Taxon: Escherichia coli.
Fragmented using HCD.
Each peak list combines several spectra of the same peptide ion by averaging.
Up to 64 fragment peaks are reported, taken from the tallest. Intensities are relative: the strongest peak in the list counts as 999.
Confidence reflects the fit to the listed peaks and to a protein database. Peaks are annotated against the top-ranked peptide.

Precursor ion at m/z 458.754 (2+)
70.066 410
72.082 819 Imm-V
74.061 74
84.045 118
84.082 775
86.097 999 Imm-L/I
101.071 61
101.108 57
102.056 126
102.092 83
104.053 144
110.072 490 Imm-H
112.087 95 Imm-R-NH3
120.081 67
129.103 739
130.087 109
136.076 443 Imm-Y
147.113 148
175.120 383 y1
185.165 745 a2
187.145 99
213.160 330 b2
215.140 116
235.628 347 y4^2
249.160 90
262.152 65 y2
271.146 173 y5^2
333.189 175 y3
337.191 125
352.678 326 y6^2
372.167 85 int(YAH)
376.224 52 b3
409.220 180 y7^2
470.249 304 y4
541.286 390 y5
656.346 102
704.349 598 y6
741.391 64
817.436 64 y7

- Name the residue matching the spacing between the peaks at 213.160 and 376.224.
  That is a gap of 163.064, so it matches tyrosine (Y) (residue mass 163.063).

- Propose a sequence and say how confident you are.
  {"VLYAHASR": 0.99}

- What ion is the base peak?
  The signal at m/z 86.097 corresponds to Imm-L/I, namely the immonium ion of leucine or isoleucine.

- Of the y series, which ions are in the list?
  y1, y2, y3, y4, y5, y6 and y7.

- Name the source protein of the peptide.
  UPF0313 protein YgiQ (ygiQ, Q46861), residues 305 to 312.